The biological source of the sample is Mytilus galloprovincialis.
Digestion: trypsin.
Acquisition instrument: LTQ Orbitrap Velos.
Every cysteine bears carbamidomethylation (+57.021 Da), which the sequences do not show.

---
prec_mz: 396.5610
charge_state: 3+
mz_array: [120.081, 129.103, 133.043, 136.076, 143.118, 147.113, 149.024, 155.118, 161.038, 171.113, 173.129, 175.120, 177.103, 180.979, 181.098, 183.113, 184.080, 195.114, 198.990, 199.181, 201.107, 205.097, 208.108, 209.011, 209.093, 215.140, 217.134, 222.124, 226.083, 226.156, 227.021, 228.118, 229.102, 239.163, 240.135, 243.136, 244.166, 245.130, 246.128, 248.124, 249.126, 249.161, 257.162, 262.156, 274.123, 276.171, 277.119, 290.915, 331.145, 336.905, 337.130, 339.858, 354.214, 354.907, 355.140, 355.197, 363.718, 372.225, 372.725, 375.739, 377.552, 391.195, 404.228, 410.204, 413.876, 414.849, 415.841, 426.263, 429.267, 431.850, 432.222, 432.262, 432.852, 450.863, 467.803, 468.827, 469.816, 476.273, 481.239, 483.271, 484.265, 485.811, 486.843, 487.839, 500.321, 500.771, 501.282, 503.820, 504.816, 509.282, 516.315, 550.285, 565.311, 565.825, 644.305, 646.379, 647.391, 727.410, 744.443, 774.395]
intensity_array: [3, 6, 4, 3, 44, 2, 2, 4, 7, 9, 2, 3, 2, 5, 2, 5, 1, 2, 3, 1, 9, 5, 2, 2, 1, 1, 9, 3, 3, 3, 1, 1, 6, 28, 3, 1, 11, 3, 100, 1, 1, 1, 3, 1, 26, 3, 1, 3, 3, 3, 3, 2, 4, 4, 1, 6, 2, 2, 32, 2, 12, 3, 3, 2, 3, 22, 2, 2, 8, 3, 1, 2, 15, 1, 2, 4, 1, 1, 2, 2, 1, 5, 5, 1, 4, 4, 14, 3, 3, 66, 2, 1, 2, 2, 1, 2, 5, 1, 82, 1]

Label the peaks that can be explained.
147.113 is y(1), 244.166 is y(2), 372.225 is y(3), 500.321 is y(4), 647.391 is y(5), 744.443 is y(6), 372.725 is y(6)++, 429.267 is y(7)++, 509.282 is y(8)++, 339.858 is y(8)+++, 565.825 is y(9)++, 377.552 is y(9)+++, 171.113 is b(2), 331.145 is b(3), 129.103 is y(1)-H2O, 226.156 is y(2)-H2O, 354.214 is y(3)-H2O, 355.197 is y(3)-NH3, 727.410 is y(6)-NH3, 500.771 is y(8)-NH3++, 143.118 is a(2), 217.134 is internal-PF-CO, 245.130 is internal-PF, 246.128 is internal-LC-CO, 257.162 is internal-KQ, 274.123 is internal-LC, 276.171 is internal-FK, 404.228 is internal-FKQ, 501.282 is internal-PFKQ, 120.081 is immonium F, 133.043 is immonium C(cam)

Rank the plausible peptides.
GLCIPFKQPK [very high]